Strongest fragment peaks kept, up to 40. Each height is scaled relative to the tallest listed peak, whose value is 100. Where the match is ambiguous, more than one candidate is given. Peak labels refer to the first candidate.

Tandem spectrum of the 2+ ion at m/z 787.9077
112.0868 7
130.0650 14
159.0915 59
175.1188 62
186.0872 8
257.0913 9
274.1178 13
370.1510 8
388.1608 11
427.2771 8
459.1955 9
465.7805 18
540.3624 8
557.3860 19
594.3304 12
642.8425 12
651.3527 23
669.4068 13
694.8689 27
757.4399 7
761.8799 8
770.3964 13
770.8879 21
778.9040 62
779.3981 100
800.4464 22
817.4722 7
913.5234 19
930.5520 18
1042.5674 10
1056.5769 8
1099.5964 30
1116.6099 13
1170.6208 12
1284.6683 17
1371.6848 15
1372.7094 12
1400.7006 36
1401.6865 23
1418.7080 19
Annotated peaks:
779.3981 p-NH3²⁺
175.1188 y1
778.9040 p-H2O²⁺
159.0915 immonium W
1400.7006 b12
1099.5964 y9-NH3
694.8689 y12²⁺
651.3527 y11²⁺
800.4464 y6-NH3
557.3860 y4
913.5234 y7-NH3
465.7805 y7²⁺
930.5520 y7
1284.6683 y11-NH3
1116.6099 y9
274.1178 b2
669.4068 y5-NH3
594.3304 y10²⁺
1170.6208 y10-NH3
642.8425 y11-NH3²⁺
1372.7094 a12
388.1608 b3
1042.5674 y8-NH3
459.1955 b4
370.1510 b3-H2O
427.2771 y3-NH3
540.3624 y4-NH3
186.0872 internal-NA
112.0868 immonium R-NH3
817.4722 y6
Possible peptides:
1) WSNAGELMELIRR | 99%
Molecular formula: C68H111N21O20S
Calculated monoisotopic mass: 1573.8035 Da
Share of listed intensity explained: 83%
Bonds covered: 8 of 12
Protein: Translation initiation factor eIF2B subunit beta (EIF2B2, P49770)
Protein's organism: Homo sapiens

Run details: Species: Homo sapiens. Peptides were produced with trypsin as the protease. MS/MS fragmentation: HCD.